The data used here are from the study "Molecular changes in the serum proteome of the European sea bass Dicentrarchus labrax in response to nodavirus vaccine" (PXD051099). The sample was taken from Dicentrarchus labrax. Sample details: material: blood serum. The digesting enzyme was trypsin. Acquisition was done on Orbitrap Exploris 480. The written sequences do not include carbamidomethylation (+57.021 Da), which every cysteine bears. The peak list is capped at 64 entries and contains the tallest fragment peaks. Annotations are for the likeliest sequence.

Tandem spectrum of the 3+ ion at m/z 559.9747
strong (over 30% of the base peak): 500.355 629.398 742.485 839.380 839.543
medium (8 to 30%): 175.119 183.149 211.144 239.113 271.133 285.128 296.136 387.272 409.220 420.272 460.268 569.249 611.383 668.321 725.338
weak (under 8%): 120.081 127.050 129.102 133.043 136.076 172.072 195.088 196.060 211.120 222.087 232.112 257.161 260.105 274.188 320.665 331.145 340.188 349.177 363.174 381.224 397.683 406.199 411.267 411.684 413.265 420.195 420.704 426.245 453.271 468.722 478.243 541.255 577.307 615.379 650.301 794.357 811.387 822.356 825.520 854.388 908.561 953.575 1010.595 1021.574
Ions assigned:
629.398	y5
839.543	y7
839.380	b8
500.355	y4
742.485	y6
420.272	y7(2+)
569.249	b5
183.149	int PL-CO
239.113	b2
175.119	y1
387.272	y3
668.321	b6
725.338	b7
211.144	int PL
611.383	y5-H2O
409.220	b4
296.136	b3
285.128	b5(2+)
420.195	b8(2+)
172.072	int GN
340.188	int PLE
133.043	Imm-C(cam)
274.188	y2
468.722	b9(2+)
257.161	y2-NH3
822.356	b8-NH3
1010.595	y9
541.255	a5
453.271	int PLEI
411.267	y7-H2O(2+)
381.224	a4
331.145	int GIC
953.575	y8
411.684	b8-NH3(2+)
260.105	int CV
363.174	b7(2+)
650.301	b6-H2O
211.120	a2
232.112	int CV-CO
195.088	int HG
811.387	a8
Leading candidate: THGICVGNPLEIIVR
Estimated confidence: 0.99
Runners-up: none close
PTMs: only the fixed ones
Formula: C73H124N22O21S
Calculated monoisotopic mass: 1676.9032 Da
Bond coverage: 13 of 14
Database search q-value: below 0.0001
From protein: Complement C3 (LOC127354389, A0A8C4HN87)
Position in protein: 797-811
Precursor neutral mass: 1676.902 Da
Residues the ladder does not order: T1-H2